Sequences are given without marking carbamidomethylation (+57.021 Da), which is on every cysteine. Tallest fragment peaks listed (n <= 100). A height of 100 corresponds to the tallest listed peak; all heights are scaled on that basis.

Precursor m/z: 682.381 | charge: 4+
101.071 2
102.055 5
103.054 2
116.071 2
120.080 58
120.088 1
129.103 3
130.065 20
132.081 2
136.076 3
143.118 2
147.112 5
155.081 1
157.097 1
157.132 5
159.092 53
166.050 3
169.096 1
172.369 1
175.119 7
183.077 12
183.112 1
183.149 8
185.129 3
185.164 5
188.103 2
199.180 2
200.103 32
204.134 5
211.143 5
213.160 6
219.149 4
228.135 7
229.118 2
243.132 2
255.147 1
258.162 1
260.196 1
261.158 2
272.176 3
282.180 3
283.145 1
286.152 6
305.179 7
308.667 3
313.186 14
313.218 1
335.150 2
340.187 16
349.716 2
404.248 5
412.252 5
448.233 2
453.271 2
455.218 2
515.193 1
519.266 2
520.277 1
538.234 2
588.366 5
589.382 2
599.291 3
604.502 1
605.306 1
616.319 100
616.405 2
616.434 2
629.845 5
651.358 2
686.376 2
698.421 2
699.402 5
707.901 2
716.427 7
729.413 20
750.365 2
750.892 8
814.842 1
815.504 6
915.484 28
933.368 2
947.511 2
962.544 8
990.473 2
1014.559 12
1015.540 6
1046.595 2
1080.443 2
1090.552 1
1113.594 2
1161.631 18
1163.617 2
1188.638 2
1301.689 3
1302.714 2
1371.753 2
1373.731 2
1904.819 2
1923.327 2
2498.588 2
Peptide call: AQLVVIAHDVDPIELVVWLPALCR - 0.99
Modified residues: only the fixed ones
Theoretical neutral mass: 2725.4989 Da
Backbone bonds with an ion: 16 of 23
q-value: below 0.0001
Observed mass: 2725.495 Da
Residues the ladder does not order: A1-Q2, V5-V10, L15-V16
Peak identities: 101.071 = immonium Q | 102.055 = immonium E | 157.132 = IA-CO internal | 159.092 = immonium W | 169.096 = PA internal | 175.119 = y1 | 183.077 = b2-NH3 | 183.149 = PI-CO internal | 185.129 = IA internal | 185.164 = LV-CO internal | 200.103 = b2 | 211.143 = PI internal | 213.160 = LV internal | 243.132 = IE internal | 258.162 = VW-CO internal | 282.180 = LPA internal | 286.152 = VW internal | 308.667 = y5^2 | 313.186 = b3 | 335.150 = y2 | 340.187 = PIE internal | 412.252 = b4 | 448.233 = y3 | 453.271 = PIEL internal | 519.266 = y4 | 599.291 = y5-NH3 | 616.319 = y5 | 629.845 = b12^2 | 686.376 = b13^2 | 729.413 = y6 | 750.892 = b14^2 | 915.484 = y7 | 1014.559 = y8 | 1046.595 = b10 | 1161.631 = b11 | 1371.753 = b13

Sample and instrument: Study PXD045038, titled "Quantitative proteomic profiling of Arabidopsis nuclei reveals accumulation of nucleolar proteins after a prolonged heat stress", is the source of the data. The sample comes from Arabidopsis thaliana. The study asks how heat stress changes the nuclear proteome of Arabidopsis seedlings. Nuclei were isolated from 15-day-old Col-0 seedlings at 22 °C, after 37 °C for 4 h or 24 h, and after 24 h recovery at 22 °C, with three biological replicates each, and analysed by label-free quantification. Sample details: strain: Col-0; material: seedling nuclei; time: 15-day-old seedlings; medium: MS medium with 1% sucrose; extract: nuclear protein extract. The protein sample was treated with trypsin for digestion. Spectra from Q Exactive Plus.